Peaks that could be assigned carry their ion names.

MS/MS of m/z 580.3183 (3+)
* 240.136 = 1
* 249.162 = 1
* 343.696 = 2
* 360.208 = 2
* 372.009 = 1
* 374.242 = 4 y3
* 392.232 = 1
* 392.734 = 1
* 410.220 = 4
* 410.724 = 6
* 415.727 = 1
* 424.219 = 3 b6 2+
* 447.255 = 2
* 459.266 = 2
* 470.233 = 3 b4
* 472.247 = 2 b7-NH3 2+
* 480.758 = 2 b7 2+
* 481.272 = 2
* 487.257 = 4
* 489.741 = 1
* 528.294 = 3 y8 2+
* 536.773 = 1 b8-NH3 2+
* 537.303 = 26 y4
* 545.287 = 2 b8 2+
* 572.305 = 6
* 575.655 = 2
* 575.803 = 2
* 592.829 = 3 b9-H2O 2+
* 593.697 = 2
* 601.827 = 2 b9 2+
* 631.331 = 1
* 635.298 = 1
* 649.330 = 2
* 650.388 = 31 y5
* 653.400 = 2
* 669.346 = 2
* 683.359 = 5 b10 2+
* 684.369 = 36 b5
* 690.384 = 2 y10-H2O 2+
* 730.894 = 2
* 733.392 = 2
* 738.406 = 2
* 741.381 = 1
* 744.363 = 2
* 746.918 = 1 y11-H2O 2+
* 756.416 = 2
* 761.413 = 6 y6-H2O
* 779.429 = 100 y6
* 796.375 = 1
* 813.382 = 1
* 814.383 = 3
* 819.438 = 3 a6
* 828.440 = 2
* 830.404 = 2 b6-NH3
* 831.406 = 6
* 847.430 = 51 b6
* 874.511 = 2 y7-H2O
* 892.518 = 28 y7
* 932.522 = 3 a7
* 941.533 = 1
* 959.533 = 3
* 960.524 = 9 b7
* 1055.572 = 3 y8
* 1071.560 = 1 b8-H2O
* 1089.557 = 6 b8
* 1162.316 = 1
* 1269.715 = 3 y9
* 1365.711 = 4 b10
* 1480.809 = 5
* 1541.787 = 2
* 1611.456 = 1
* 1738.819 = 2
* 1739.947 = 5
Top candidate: NNLQK(hib)YIEIYVQK
Confidence in the match: highly likely, 90%
Close rivals: none found
Mass error: +1.7 ppm; Bond coverage: 7 of 12; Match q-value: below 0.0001

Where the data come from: The analysed material came from Mus musculus. Conditions of this sample: material: kidney. Protein cleavage by trypsin. Measured on timsTOF Pro. Fragments with a clear isotope pattern were recalculated as singly charged ions.